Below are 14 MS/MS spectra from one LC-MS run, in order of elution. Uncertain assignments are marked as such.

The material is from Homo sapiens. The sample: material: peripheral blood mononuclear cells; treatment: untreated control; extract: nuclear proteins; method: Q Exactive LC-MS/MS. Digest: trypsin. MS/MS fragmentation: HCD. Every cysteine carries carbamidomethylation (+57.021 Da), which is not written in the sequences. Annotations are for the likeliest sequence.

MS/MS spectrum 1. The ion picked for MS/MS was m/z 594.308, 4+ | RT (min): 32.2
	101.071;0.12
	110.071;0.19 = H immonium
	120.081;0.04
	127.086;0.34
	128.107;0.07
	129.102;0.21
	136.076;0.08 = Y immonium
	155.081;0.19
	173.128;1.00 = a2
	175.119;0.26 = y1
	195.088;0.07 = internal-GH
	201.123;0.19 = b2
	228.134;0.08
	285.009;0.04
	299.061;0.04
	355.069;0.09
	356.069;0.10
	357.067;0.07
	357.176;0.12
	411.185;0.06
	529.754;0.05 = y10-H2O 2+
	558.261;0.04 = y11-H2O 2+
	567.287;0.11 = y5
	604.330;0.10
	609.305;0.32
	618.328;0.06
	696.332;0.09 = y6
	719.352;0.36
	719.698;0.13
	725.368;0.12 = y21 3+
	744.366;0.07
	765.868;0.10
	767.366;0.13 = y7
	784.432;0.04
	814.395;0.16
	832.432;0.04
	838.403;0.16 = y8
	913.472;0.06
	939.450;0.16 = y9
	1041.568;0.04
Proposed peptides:
#1 TVASGGRELIEKGHTAAEASYAR (fairly confident)
Formula: C100H164N32O35
Protein: Unconventional myosin-Ig (MYO1G, B0I1T2)
Neutral mass: 2373.203 Da

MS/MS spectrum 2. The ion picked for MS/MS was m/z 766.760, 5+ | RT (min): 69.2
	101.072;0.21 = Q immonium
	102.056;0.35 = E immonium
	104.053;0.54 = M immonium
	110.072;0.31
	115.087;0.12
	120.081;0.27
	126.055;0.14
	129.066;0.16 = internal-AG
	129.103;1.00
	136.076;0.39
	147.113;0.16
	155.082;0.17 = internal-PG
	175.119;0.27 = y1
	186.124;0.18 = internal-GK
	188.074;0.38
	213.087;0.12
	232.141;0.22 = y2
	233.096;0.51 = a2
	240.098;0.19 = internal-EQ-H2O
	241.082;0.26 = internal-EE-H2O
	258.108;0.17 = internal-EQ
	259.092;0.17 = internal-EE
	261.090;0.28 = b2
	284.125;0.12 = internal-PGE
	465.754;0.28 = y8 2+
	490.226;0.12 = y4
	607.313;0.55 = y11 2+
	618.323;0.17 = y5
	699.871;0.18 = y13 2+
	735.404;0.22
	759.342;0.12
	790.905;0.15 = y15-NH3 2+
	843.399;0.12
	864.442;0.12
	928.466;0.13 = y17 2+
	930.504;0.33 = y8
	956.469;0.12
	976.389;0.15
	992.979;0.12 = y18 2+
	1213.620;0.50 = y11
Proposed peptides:
#1 MEGGTEN[Deamidated]DLRILEQEEEEEQAGKPGEPSKKEEGR (tentative)
#2 MEGGTENDLRILEQ[Deamidated]EEEEEQAGKPGEPSKKEEGR (doubtful)
#3 MEGGTENDLRILEQEEEEEQAGKPGEPSKKEEGR with an M+1 precursor (doubtful)
Protein: Serrate RNA effector molecule homolog (SRRT, Q9BXP5)
Neutral mass: 3828.764 Da

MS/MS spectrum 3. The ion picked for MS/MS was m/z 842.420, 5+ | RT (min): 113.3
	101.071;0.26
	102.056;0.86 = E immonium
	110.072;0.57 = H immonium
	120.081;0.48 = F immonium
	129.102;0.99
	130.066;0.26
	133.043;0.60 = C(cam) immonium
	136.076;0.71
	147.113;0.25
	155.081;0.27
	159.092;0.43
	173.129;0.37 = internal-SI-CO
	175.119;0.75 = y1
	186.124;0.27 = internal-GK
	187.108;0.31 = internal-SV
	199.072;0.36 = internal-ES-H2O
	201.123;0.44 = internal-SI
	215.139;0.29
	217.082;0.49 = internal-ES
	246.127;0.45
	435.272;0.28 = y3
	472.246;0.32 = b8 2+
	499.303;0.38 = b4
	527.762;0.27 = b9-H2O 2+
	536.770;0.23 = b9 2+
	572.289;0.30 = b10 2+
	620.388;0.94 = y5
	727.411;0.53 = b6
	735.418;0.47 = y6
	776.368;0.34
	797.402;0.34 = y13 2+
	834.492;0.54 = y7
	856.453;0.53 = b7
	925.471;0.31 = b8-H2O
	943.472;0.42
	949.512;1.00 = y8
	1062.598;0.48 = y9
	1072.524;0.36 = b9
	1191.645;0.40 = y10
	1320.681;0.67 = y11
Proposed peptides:
#1 KRVDVEESEASSSVSISHSASATGNVCIEEIDVDGKFIR (fairly confident)
Formula: C175H287N51O67S
Protein: Lamin-B1 (LMNB1, P20700)
Neutral mass: 4207.064 Da

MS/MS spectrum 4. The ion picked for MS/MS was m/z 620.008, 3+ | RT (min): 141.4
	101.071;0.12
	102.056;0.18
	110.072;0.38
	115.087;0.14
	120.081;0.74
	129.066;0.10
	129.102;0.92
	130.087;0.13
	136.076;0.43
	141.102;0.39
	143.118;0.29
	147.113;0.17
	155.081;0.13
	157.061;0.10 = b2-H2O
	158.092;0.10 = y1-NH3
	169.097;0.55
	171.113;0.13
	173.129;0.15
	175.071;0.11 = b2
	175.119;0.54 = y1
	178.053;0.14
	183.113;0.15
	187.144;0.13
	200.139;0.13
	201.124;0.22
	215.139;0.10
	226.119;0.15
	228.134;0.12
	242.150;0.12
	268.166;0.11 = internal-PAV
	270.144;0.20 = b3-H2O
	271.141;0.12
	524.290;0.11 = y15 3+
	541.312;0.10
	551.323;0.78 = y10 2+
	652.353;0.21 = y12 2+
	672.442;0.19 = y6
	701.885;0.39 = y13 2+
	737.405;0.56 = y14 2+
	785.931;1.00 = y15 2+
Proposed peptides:
#1 SSLPAVSDARSDLLSAIR (fairly confident)
Formula: C78H136N24O28
Protein: Actin-binding protein WASF2 (WASF2, Q9Y6W5)
Neutral mass: 1857.002 Da

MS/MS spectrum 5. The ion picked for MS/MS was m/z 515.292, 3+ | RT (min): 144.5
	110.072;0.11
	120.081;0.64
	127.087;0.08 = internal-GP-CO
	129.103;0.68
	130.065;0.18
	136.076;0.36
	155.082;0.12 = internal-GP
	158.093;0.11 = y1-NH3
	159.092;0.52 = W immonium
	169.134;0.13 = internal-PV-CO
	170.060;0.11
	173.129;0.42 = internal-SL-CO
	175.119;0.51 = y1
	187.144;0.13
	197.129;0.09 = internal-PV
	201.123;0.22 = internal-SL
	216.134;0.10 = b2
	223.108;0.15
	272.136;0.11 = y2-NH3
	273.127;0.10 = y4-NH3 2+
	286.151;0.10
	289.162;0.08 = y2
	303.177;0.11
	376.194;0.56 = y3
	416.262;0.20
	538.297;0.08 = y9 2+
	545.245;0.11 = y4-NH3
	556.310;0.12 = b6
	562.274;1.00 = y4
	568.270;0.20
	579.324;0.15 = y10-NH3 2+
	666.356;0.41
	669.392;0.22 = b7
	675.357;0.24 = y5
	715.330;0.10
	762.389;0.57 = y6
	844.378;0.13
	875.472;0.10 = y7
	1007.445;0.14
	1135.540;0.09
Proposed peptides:
#1 SKGPVSLLSLWSNR (confident)
Formula: C69H114N20O20
Protein: Integrator complex subunit 13 (INTS13, Q9NVM9)
Neutral mass: 1542.854 Da

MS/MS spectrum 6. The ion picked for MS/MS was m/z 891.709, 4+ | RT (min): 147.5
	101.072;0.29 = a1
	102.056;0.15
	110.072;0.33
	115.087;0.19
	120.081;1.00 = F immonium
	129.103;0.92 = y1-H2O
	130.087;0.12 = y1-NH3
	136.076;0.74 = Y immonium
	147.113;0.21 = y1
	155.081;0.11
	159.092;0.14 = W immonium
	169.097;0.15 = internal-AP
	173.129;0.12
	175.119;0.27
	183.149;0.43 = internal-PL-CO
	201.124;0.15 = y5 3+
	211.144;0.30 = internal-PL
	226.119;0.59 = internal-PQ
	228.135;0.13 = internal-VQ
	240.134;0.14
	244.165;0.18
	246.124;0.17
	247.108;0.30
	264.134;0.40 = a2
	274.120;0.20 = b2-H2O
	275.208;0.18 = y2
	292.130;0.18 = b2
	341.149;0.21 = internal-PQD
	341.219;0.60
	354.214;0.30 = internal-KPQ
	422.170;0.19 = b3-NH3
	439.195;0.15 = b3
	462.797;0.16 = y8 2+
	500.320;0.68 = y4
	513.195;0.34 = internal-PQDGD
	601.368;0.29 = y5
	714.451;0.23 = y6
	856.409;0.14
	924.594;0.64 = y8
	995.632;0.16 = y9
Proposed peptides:
#1 QYFVQWCADRNFTKPQDGDVIAPLITPQKK (fairly confident)
Formula: C162H247N43O46S
Protein: Deoxynucleoside triphosphate triphosphohydrolase SAMHD1 (SAMHD1, Q9Y3Z3)
Neutral mass: 3562.807 Da

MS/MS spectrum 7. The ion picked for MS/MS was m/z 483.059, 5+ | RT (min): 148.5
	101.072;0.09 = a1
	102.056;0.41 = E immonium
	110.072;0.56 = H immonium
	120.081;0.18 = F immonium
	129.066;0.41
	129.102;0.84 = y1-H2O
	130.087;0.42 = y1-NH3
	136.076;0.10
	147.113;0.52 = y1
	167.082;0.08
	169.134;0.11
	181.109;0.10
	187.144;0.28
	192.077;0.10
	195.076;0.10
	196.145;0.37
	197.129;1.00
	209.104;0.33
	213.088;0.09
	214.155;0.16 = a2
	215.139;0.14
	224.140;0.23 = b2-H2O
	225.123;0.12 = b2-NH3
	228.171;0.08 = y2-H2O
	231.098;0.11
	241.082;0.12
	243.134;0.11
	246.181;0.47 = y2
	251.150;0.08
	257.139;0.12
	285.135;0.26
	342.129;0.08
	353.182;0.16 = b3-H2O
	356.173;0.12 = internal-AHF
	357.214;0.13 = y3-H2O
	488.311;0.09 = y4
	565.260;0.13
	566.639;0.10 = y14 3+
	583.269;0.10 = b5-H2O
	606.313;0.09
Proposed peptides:
#1 QIEETLAHFHLTKDM[Oxidation]LLEVK (tentative)
Neutral mass: 2410.259 Da

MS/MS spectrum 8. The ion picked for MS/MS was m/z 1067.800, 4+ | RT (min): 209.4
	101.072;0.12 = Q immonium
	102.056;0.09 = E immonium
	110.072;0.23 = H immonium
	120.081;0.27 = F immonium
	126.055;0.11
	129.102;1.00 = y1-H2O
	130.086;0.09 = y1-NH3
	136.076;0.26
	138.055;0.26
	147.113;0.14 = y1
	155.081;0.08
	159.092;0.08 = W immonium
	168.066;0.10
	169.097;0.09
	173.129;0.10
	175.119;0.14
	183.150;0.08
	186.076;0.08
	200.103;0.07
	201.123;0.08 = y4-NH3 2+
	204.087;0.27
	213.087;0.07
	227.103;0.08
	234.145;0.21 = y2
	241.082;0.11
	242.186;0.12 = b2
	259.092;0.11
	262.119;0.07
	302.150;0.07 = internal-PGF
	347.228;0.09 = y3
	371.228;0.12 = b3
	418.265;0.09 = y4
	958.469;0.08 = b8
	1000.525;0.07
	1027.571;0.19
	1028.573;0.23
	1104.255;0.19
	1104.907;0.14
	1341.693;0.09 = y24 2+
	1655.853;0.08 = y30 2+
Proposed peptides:
#1 LKEEEESLPGFVN[Deamidated]LHSTETQTAGVIDRWELLQAQALSK (tentative)
Neutral mass: 4267.171 Da

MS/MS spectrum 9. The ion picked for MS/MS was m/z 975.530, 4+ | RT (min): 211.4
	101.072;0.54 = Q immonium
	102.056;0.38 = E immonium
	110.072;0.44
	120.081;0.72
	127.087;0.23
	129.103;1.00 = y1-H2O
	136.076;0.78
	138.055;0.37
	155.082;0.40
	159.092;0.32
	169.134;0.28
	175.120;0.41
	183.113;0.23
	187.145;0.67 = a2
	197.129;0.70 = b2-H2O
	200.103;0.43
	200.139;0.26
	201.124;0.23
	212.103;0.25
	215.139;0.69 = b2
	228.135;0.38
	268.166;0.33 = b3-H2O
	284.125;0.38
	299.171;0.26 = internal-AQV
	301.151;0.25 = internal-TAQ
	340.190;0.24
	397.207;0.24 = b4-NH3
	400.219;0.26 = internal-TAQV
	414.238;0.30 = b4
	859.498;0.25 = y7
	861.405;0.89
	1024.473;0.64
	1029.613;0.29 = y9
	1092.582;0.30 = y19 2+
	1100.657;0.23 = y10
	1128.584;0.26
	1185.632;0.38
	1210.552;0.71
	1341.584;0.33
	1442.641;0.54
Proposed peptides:
#1 LTAQVASLTSELTTLNATIQQQDQELAGLKQQAKEK with an M+1 precursor (tentative)
#2 LTAQVASLTSELTTLN[Deamidated]ATIQQQDQELAGLKQQAKEK (doubtful)
Neutral mass: 3898.091 Da (M+1 peak)

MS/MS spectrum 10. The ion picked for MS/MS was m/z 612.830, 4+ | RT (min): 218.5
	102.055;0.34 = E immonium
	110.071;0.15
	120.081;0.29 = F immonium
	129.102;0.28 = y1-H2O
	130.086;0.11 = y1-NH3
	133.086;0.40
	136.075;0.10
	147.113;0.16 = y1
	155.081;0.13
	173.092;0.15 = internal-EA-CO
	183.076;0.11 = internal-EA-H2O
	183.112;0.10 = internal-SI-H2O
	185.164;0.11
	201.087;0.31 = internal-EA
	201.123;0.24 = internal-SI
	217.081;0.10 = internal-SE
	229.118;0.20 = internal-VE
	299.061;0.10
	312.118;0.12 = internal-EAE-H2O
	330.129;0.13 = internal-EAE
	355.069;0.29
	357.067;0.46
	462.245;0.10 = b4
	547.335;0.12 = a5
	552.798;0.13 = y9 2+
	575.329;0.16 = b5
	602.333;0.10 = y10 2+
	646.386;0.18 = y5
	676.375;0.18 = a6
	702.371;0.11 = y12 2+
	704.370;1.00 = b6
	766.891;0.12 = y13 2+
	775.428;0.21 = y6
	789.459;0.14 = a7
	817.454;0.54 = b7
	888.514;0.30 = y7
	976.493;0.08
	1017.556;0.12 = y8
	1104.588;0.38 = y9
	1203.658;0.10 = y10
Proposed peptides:
#1 FRASIELVEAEVSELETRLEK (confident)
Formula: C107H178N28O37
Protein: Arf-GAP with coiled-coil, ANK repeat and PH domain-containing protein 1 (ACAP1, Q15027)
Neutral mass: 2447.291 Da

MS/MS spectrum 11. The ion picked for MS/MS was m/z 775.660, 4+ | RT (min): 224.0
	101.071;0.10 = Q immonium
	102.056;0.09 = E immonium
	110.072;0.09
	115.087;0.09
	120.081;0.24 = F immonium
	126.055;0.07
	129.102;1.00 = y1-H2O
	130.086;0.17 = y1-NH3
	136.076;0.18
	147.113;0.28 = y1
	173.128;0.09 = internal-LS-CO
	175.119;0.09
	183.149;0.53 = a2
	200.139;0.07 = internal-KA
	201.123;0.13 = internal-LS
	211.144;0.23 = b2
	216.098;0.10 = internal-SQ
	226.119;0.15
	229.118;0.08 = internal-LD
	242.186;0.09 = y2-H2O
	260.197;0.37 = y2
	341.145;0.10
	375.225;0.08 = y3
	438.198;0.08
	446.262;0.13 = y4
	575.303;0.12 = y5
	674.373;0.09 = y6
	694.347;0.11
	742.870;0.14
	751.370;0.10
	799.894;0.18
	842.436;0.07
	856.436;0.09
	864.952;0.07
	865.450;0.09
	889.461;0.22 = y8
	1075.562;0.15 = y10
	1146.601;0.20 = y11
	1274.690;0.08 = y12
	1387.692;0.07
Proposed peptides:
#1 LPPQ[Deamidated]DFLDRLSSLDNLKASVSQVEADLK (doubtful)
#2 LPPQDFLDRLSSLDN[Deamidated]LKASVSQVEADLK (doubtful)
#3 LPPQDFLDRLSSLDNLKASVSQVEADLK with an M+1 precursor (doubtful)
Protein: Cytoskeleton-associated protein 4 (CKAP4, Q07065)
Neutral mass: 3098.611 Da

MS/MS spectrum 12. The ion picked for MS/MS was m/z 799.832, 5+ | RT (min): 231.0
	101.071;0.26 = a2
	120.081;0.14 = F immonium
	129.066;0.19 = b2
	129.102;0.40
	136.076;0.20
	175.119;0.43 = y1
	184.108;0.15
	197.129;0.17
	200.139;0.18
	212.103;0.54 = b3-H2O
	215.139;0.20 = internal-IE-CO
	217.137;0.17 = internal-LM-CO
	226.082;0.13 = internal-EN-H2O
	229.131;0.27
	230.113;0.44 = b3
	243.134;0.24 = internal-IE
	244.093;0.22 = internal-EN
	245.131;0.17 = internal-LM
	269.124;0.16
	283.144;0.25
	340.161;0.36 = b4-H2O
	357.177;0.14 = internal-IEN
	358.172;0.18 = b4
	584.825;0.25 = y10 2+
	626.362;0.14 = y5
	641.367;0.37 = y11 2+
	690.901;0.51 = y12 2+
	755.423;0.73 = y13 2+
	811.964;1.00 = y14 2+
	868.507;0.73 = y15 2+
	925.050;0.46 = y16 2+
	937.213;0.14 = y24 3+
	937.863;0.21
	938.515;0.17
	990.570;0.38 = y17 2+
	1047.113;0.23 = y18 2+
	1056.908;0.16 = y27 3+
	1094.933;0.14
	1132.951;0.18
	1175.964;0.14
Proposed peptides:
#1 AGTQIENIDEDFRDGLKLMLLLEVISGERLPKPER (fairly confident)
Formula: C175H292N48O56S
Protein: Alpha-actinin-4 (ACTN4, O43707)
Neutral mass: 3994.124 Da

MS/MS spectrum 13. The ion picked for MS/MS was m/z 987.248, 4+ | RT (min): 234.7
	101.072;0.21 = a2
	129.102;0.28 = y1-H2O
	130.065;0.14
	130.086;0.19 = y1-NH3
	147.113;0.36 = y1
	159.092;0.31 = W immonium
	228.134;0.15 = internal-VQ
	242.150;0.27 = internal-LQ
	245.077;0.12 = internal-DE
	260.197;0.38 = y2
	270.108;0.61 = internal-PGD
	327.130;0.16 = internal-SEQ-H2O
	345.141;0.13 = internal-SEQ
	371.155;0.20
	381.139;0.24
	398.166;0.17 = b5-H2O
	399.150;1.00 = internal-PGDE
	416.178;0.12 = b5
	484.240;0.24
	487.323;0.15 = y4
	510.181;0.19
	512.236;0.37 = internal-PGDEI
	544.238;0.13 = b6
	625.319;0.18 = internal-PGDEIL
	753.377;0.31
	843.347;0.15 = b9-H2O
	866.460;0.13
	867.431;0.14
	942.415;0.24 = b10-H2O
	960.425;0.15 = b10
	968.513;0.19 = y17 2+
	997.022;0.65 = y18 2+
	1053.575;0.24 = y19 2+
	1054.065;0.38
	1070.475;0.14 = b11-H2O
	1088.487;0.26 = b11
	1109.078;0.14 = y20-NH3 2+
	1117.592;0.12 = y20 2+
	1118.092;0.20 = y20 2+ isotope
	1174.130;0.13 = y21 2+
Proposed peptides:
#1 GAASEQSETVQPGDEILQLGGTAMQGLTRFEAWNIIK (fairly confident)
Formula: C171H273N47O58S
Protein: Pro-interleukin-16 (IL16, Q14005)
Neutral mass: 3944.963 Da

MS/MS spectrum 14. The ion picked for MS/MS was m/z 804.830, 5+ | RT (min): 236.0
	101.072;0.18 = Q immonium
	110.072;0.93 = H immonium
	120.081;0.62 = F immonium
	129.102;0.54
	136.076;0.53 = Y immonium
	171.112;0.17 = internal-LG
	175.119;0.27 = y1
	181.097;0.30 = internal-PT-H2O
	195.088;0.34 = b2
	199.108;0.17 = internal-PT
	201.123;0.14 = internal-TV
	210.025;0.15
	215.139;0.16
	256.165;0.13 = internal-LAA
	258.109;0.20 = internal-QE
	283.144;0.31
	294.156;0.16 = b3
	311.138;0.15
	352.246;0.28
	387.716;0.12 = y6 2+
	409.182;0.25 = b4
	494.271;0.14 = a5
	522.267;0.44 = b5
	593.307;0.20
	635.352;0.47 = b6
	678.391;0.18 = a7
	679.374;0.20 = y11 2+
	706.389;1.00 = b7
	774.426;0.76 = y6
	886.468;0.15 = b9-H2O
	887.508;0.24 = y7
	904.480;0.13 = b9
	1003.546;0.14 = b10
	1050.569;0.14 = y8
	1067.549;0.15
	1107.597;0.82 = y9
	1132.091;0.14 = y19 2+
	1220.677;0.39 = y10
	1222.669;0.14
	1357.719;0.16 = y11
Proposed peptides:
#1 GHVDILAPTVQELAALEKEAQ[Deamidated]TSFLHLGYLPNQLFR (tentative)
#2 GHVDILAPTVQ[Deamidated]ELAALEKEAQTSFLHLGYLPNQLFR (doubtful)
#3 GHVDILAPTVQELAALEKEAQTSFLHLGYLPNQLFR with an M+1 precursor (doubtful)
Protein: ATP-dependent RNA helicase DDX1 (DDX1, Q92499)
Neutral mass: 4019.114 Da